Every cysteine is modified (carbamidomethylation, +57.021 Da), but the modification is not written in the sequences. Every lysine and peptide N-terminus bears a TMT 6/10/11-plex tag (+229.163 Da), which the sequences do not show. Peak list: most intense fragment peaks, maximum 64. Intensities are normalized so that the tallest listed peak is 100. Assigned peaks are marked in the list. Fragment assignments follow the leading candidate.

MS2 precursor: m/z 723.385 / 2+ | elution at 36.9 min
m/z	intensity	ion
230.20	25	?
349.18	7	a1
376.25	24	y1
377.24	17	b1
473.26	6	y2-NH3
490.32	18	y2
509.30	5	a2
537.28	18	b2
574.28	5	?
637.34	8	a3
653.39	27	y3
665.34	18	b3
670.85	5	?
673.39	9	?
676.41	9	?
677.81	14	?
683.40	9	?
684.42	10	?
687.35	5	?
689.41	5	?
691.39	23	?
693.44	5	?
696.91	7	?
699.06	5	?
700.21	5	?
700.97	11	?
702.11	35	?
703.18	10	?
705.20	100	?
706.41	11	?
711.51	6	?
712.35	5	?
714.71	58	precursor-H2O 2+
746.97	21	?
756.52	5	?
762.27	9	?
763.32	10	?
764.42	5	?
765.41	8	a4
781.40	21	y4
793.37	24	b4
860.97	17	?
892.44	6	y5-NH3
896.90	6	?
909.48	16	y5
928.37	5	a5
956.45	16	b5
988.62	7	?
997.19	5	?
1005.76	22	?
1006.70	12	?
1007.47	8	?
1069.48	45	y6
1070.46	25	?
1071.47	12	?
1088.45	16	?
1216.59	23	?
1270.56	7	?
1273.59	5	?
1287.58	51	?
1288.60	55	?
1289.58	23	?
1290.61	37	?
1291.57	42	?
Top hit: FCQQYNK, 99%
Modified residues: only the fixed ones
Calculated monoisotopic mass: 1444.7539 Da
Share of listed intensity explained: 32%
Cleavages seen: 6 of 6
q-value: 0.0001
Protein match: FAST kinase domain-containing protein 1, mitochondrial (FASTKD1, Q53R41)

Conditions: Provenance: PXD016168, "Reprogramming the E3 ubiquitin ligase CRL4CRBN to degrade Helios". The sample derives from Homo sapiens. Conditions of this sample: run type: fraction series; strain: Jurkat; material: cells; health: T-cell acute lymphoblastic leukemia cell line; time: 4 hours; tmt channels: vehicle (DMSO) x3, ALV1 1 µM, ALV2 1 µM; fraction: 6. The digesting enzyme was trypsin. Tandem mass spectra were obtained on Orbitrap Fusion Lumos by means of CID fragmentation. Fragment m/z values are accurate only to about 0.5.